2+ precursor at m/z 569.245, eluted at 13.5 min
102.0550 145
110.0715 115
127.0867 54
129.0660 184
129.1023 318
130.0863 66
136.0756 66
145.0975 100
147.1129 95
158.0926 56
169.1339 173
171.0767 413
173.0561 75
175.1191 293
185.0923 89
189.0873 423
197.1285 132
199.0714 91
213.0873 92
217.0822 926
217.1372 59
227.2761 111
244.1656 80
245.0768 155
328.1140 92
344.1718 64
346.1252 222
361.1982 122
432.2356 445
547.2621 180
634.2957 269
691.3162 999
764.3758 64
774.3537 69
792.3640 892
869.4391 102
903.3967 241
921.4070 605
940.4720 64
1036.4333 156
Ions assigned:
175.12	y1
361.20	y2
432.24	y3
547.26	y4
634.30	y5
691.32	y6
792.36	y7
921.41	y8
1036.43	y9
217.08	b2
346.13	b3
158.09	y1-NH3
344.17	y2-NH3
774.35	y7-H2O
903.40	y8-H2O
199.07	b2-H2O
328.11	b3-H2O
189.09	a2
245.08	internal DE
102.06	immonium E
Assignment: TDETGSDAWR
Estimated probability: 99%
Bonds covered: 9 of 9
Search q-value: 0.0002
Peptide ends: one end was not made by the enzyme
Order taken from the database: none

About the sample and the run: The protein sample was treated with trypsin for digestion. Fragment ions were generated by HCD.